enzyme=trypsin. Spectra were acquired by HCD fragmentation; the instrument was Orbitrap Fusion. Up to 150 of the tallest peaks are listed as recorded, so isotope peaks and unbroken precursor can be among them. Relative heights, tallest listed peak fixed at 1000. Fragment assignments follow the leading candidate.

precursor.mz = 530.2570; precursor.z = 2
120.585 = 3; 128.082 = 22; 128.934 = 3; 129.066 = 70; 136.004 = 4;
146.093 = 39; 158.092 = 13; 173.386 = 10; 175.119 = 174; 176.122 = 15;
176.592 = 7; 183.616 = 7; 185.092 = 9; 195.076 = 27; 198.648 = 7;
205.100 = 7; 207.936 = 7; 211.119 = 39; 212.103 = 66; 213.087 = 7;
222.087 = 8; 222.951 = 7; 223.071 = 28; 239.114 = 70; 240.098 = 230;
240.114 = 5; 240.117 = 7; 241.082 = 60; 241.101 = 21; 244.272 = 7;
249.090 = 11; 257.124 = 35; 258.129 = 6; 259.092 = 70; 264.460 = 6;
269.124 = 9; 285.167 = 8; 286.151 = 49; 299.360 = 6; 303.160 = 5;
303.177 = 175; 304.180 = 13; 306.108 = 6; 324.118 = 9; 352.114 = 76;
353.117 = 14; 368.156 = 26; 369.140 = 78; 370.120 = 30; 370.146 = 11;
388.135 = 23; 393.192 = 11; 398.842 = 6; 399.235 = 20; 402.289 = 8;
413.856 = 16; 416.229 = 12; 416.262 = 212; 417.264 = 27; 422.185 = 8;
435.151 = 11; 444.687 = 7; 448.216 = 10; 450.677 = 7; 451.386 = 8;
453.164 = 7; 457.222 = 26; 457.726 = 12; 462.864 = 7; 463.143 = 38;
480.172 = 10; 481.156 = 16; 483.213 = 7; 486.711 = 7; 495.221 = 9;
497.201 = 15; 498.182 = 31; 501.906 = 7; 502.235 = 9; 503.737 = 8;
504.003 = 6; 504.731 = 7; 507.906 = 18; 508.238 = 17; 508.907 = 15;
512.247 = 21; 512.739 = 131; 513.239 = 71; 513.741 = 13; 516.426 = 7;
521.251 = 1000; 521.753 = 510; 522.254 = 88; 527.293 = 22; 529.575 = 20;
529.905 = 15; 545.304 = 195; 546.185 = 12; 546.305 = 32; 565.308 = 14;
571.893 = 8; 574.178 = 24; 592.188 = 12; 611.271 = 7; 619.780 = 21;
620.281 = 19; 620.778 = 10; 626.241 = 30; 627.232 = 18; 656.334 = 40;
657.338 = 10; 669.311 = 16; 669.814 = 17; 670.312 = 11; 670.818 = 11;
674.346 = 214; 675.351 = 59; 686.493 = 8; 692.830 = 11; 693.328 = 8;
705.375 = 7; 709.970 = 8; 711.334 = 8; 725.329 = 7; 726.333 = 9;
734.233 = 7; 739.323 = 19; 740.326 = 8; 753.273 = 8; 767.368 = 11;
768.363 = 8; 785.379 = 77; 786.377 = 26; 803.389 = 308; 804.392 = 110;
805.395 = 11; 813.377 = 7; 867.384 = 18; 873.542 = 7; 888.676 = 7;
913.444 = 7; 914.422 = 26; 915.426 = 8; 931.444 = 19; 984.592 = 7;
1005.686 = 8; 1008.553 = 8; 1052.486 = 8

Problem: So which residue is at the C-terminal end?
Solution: Arginine, R.

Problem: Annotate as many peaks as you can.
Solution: 175.119 y1 +R | 303.177 y2 +Q | 416.262 y3 +L | 545.304 y4 +E | 674.346 y5 +E | 803.389 y6 +E | 931.444 y7 +Q | 257.124 b2 +QQ | 158.092 y1-NH3 | 285.167 y2-H2O | 286.151 y2-NH3 | 399.235 y3-NH3 | 527.293 y4-H2O | 656.334 y5-H2O | 785.379 y6-H2O | 393.192 y6-H2O++ | 913.444 y7-H2O | 914.422 y7-NH3 | 457.222 y7-H2O++ | 239.114 b2-H2O | 240.098 b2-NH3 | 368.156 b3-H2O | 369.140 b3-NH3 | 497.201 b4-H2O | 498.182 b4-NH3 | 626.241 b5-H2O | 739.323 b6-H2O | 867.384 b7-H2O | 521.251 p-H2O++ | 241.082 int EE-H2O | 259.092 int EE | 388.135 int EEE | 176.122 y1 M+1 | 240.117 b2-H2O M+1 | 258.129 b2 M+1 | 304.180 y2 M+1 | 370.146 b3-NH3 M+1 | 417.264 y3 M+1 | 457.726 y7-H2O++ M+1 | 521.753 p-H2O++ M+1 | 522.254 p-H2O++ M+2 | 546.305 y4 M+1 | 657.338 y5-H2O M+1 | 675.351 y5 M+1 | 740.326 b6-H2O M+1 | 786.377 y6-H2O M+1 | 804.392 y6 M+1 | 805.395 y6 M+2 | 915.426 y7-NH3 M+1

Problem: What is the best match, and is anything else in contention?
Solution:
1) QQEEELQR, probability 99%

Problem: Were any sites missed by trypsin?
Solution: No, none.

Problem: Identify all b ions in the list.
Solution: b2.

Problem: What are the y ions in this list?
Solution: y1, y2, y3, y4, y5, y6 and y7.

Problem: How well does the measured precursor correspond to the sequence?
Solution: theoretical_mz=530.2569; error=+0.2 ppm.